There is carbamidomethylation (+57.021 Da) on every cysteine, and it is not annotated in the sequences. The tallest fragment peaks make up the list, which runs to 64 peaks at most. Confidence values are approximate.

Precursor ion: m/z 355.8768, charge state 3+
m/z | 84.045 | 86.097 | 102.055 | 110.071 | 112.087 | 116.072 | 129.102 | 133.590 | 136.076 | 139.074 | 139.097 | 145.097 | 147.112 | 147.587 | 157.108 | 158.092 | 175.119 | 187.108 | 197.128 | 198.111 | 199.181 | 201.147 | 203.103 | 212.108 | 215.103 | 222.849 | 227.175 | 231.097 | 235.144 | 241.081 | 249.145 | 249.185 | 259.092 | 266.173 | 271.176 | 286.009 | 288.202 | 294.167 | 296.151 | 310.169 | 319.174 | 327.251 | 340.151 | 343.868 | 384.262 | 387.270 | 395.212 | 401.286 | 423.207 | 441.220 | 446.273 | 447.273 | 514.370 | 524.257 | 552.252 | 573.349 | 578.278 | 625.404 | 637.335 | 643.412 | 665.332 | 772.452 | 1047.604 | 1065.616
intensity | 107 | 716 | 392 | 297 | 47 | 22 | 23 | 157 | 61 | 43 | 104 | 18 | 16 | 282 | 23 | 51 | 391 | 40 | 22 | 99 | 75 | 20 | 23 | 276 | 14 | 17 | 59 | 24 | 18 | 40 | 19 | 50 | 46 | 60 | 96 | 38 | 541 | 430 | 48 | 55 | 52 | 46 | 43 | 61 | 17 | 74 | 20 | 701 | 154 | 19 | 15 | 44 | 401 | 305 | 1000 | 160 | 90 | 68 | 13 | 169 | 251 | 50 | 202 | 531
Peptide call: RHEELLLR
Posterior probability: 99%
Theoretical neutral mass: 1064.6091 Da
Mass error: -0.5 ppm
Explained intensity: 82%
Bond coverage: 6 of 7
Ions assigned:
- y1+, 175.12
- y2+, 288.20
- y3+, 401.29
- y3++, 201.15
- y4+, 514.37
- y5+, 643.41
- y6+, 772.45
- b2+, 294.17
- b2++, 147.59
- b3+, 423.21
- b3++, 212.11
- b4+, 552.25
- b5+, 665.33
- y1-H2O+, 157.11
- y1-NH3+, 158.09
- y2-NH3+, 271.18
- y3-NH3+, 384.26
- y5-H2O+, 625.40
- b2-NH3++, 139.07
- b3-H2O++, 203.10
- a2+, 266.17
- a3+, 395.21
- a4+, 524.26
- precursor+, 1065.62
- int LL-CO, 199.18
- int LL, 227.18
- int EE-CO, 231.10
- int EE-H2O, 241.08
- int EE, 259.09
- imm. E-H2O, 84.05
- imm. L/I, 86.10
- imm. E, 102.06
- imm. H, 110.07
- imm. R-NH3, 112.09

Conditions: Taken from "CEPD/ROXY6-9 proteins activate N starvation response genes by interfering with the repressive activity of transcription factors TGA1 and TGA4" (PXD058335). organism=Arabidopsis thaliana. Sample details: strain: Col-0; material: root; treatment: biotin 150 µM, 1 h; extract: streptavidin pull-down of biotinylated proteins. Peptides were produced with trypsin as the protease. Measured on Q Exactive HF. Fragment peaks have been charge-reduced to 1+ wherever their charge could be determined.